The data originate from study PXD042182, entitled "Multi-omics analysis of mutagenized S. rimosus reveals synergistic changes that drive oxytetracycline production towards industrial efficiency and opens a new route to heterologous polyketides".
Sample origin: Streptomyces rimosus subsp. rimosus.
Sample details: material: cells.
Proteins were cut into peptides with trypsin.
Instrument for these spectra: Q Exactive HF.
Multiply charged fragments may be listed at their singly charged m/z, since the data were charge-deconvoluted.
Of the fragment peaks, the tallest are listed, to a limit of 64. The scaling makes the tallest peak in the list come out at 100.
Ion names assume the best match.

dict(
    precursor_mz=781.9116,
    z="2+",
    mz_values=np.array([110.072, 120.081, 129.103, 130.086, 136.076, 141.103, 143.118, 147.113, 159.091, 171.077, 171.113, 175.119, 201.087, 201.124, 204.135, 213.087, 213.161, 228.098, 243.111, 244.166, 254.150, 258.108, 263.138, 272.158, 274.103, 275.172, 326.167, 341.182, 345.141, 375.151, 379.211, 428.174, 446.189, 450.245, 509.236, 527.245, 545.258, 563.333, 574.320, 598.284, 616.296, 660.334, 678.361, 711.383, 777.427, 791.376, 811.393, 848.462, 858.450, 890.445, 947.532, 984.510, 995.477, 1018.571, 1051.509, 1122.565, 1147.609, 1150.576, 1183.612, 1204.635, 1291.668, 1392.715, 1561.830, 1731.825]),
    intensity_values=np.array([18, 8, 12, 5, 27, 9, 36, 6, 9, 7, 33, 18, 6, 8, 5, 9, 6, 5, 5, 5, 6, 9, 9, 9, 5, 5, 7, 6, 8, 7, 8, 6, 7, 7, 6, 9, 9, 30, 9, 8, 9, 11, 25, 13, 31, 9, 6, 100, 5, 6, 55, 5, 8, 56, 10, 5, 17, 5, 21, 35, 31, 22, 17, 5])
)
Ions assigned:
848.462	y8+
1018.571	y10+
947.532	y9+
143.118	a2+
1204.635	y12+
171.113	b2+
1291.668	y13+
777.427	y7+
563.333	y5+
678.361	y6+
1392.715	y14+
175.119	y1+
1147.609	y11+
258.108	internal GEA
616.296	b7+
527.245	b6-H2O+
272.158	b3+
545.258	b6+
120.081	F immonium
345.141	internal SGEA
201.124	internal VT
598.284	b7-H2O+
379.211	y3+
375.151	internal TSGE
450.245	y4+
254.150	b3-H2O+
341.182	b4-H2O+
201.087	internal EA
274.103	internal SGE
244.166	a3+
Peptide candidates:
1. AVTSGEAVAVDLAGFR	secure, 99%
Elemental formula: C68H111N19O23; Calculated mass: 1561.8100 Da; Mass error: -0.9 ppm; Intensity explained: 67%; Cleavages seen: 13 of 15; Protein match: Lipid kinase BmrU (bmrU, A0ABY3YV39); Precursor neutral mass: 1561.809 Da; Order taken from the database: A1-V2, G14-F15